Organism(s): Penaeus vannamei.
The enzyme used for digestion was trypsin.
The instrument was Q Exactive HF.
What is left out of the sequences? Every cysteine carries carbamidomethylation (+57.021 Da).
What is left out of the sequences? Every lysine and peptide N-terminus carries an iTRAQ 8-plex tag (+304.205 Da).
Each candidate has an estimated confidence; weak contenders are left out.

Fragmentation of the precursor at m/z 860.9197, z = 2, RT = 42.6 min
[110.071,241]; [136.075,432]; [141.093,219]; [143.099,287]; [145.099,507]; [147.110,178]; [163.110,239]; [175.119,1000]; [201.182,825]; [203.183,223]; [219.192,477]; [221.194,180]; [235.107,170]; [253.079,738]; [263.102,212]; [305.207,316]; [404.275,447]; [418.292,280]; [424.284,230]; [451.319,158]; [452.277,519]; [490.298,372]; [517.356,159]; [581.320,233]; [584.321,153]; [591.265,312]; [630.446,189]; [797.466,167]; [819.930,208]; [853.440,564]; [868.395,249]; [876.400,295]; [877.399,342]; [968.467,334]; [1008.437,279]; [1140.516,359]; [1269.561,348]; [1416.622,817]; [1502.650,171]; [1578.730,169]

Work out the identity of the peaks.
- y1 +R, 175.119
- y4 +TLT, 490.298
- y7 +FSE, 853.440
- y8 +D, 968.467
- y10 +GD, 1140.516
- y11 +E, 1269.561
- b1 +F, 452.277
- b2 +E, 581.320
- b5 +GDD, 868.395
- a1, 424.284

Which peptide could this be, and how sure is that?
FEGDDFSETLTR [99%]

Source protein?
Bip (C7M84_015661, A0A423SQ51), residues 313 to 324; the same sequence is also encoded elsewhere (other genes: 2).